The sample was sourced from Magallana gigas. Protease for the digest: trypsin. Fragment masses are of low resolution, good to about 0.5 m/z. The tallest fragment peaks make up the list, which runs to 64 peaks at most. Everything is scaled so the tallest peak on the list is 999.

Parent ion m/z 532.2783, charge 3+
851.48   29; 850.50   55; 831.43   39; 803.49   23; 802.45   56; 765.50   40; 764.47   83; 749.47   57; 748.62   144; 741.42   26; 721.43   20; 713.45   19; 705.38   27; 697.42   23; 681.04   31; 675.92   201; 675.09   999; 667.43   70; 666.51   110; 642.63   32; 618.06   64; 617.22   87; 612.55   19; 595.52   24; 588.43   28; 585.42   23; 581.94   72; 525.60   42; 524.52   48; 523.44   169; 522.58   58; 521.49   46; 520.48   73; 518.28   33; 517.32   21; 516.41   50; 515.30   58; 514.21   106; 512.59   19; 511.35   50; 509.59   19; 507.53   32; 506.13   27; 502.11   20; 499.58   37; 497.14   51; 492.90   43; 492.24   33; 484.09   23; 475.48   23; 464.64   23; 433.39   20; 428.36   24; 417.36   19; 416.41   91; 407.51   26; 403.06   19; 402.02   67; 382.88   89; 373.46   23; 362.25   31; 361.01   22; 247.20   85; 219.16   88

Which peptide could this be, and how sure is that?
VFDANRQPMYVVR (high, 99%)

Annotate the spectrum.
219.16 a2
247.20 b2
362.25 b3
382.88 y6^2+
416.41 b7^2+
581.94 y9^2+
617.22 y10^2+
675.09 y11^2+
748.62 y12^2+
764.47 y6
765.50 y6 iso1
831.43 b7

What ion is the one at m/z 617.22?
The annotation at m/z 617.22 is y10^2+, which stands for the last 10 residues (ANRQPMYVVR), charge 2+.

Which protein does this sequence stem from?
Phospholipid scramblase (CGI_10006166, K1PNC5), residues 335 to 347; number of other genes with the same peptide: 4.